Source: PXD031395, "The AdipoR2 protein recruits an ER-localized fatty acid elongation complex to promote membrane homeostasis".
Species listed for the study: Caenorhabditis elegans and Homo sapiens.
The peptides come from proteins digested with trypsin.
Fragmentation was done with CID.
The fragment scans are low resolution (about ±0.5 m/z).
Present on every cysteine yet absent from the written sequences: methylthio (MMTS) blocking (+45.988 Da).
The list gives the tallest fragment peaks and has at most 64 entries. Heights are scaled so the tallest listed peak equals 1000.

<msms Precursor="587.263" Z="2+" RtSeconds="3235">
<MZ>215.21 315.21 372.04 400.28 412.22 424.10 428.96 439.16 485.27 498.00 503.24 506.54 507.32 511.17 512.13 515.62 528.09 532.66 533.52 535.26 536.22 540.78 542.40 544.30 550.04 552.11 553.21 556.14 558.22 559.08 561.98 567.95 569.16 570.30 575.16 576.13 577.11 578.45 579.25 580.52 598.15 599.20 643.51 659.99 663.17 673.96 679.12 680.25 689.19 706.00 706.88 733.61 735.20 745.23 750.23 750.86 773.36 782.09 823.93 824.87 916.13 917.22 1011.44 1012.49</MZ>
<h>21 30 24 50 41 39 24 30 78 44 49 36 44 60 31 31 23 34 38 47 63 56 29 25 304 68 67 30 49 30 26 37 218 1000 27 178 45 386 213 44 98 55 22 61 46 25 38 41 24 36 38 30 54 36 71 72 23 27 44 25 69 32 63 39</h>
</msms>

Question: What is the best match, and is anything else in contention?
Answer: GSLGGGFSSGGFSG - 99%

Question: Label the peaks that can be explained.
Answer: 315.21 b4+, 372.04 b5+, 424.10 y5+, 511.17 y6+, 558.22 b7-H2O+, 576.13 b7+, 577.11 b7+ iso1, 578.45 parent-H2O++, 598.15 y7+, 663.17 b8+, 745.23 y8+, 750.23 b9+

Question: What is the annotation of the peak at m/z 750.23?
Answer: Peak at m/z 750.23, assigned b9+: the first 9 residues (GSLGGGFSS), charge 1+.

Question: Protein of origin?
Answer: Keratin, type I cytoskeletal 10 (KRT10, P13645, Homo sapiens), residues 41 to 54.